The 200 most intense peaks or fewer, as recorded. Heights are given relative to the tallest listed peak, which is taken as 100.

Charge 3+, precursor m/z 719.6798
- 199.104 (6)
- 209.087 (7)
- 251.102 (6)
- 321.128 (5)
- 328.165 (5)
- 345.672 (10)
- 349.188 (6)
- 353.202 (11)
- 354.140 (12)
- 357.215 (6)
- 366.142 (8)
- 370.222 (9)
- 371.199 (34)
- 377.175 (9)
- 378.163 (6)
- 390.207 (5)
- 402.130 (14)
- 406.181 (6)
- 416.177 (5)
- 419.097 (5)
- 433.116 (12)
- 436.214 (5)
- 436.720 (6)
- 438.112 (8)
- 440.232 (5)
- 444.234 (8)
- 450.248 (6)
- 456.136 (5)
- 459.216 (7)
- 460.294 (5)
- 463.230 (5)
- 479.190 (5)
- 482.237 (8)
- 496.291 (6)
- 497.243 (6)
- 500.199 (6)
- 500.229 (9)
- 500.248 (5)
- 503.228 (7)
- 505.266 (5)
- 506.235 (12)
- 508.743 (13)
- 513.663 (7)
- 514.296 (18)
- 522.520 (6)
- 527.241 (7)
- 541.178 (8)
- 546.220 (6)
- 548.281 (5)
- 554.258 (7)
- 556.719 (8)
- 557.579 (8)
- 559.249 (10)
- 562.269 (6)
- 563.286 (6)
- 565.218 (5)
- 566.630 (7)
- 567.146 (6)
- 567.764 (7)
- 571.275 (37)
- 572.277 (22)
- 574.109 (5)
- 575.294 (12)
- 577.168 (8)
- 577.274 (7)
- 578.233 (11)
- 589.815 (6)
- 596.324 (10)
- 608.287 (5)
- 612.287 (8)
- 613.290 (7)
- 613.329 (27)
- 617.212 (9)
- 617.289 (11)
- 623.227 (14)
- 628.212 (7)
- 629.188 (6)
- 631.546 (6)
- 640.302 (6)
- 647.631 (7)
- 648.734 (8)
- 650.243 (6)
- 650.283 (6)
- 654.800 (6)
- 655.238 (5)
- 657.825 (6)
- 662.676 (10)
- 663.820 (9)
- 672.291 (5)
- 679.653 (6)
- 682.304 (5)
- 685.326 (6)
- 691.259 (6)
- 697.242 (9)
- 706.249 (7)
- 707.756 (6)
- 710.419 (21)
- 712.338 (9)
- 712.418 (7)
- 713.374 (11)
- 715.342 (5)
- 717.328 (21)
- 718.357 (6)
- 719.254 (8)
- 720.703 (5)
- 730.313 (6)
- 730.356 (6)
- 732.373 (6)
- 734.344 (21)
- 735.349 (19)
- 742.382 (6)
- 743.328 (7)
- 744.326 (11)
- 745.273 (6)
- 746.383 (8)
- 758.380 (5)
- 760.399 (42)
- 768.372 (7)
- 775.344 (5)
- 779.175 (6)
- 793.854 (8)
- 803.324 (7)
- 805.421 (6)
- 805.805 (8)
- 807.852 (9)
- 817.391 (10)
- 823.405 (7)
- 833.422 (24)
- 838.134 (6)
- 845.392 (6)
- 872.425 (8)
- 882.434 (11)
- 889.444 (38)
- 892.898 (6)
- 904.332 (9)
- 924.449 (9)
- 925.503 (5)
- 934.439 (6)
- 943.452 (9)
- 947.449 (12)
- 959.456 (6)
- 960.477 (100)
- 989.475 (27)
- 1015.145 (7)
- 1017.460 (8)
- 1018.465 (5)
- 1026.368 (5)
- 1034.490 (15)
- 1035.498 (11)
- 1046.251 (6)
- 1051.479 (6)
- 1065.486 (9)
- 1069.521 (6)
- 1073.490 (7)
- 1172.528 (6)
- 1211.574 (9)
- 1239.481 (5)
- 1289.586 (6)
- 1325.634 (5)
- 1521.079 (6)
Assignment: DKNVNYVNSYAEFIESHK (prob. 0.99)
Modifications: none | Molecular formula: C96H141N25O32 | Theoretical neutral mass: 2156.0174 Da | Share of listed intensity explained: 36% | Bonds covered: 11 of 17 | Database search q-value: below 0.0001 | Stretches of unproven order: D1-N5, S16-K18
Ion assignments: y3 371.199 | y4 500.248 | y5 613.329 | y6 760.399 | y7 889.444 | y8 960.477 | y9++ 562.269 | y12++ 712.338 | b5 571.275 | b6 734.344 | b7 833.422 | b8 947.449 | b9 1034.490 | y4-H2O 482.237 | y6-H2O 742.382 | y7-NH3 872.425 | y7-H2O++ 436.214 | y8-NH3 943.452 | b5-NH3 554.258 | b6-NH3 717.328 | b9-NH3 1017.460 | b9-H2O++ 508.743 | a7 805.421 | internal ESH 354.140 | y7-H2O++ iso1 436.720 | b5 iso1 572.277 | b6 iso1 735.349 | b9-NH3 iso1 1018.465 | b9 iso1 1035.498

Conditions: Enzyme used for proteolysis: trypsin. Analysis was carried out on timsTOF Pro.